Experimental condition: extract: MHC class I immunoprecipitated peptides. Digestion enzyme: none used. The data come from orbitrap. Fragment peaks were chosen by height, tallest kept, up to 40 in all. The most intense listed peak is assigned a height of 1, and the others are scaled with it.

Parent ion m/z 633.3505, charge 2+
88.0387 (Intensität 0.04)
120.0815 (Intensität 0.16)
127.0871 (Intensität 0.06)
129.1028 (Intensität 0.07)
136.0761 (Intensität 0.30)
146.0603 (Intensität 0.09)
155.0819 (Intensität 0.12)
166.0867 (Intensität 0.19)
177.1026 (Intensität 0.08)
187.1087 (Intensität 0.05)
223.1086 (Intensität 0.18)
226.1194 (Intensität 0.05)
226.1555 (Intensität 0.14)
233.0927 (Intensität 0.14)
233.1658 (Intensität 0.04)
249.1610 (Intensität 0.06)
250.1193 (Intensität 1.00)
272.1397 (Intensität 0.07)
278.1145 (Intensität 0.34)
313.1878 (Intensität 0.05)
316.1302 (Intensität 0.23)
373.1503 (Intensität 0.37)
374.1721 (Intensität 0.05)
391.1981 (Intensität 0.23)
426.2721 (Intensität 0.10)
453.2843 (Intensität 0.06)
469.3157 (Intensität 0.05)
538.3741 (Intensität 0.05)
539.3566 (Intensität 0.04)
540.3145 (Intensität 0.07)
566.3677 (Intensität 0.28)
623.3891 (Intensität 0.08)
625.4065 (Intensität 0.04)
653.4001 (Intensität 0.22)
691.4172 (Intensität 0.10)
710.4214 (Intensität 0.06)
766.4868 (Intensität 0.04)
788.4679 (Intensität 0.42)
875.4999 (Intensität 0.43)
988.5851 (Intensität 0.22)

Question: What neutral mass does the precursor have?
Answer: 1264.686 Da, i.e. (m/z − 1.00728) × 2.

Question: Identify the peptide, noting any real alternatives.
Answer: NYISPKLGGIGF
Conf.: very high, 99%

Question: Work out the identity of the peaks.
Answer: 120.0815: immonium F | 136.0761: immonium Y | 166.0867: y1 | 223.1086: y2 | 226.1555: PK internal | 250.1193: a2 | 278.1145: b2 | 313.1878: SPK internal | 374.1721: b3-NH3 | 391.1981: b3 | 426.2721: ISPK internal | 453.2843: PKLGG internal | 566.3677: PKLGGI internal | 691.4172: y7 | 788.4679: y8 | 875.4999: y9 | 988.5851: y10

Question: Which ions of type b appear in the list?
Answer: b2 and b3.

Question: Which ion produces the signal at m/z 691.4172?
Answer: The ion y7 gives the peak at m/z 691.4172; it corresponds to the last 7 residues (KLGGIGF), charge 1+.

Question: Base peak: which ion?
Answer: It is a2 at m/z 250.1193: the first 2 residues (NY), charge 1+, minus CO.

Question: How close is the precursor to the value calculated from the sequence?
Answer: m/z calculated: 633.3481. Resulting error: +3.8 ppm.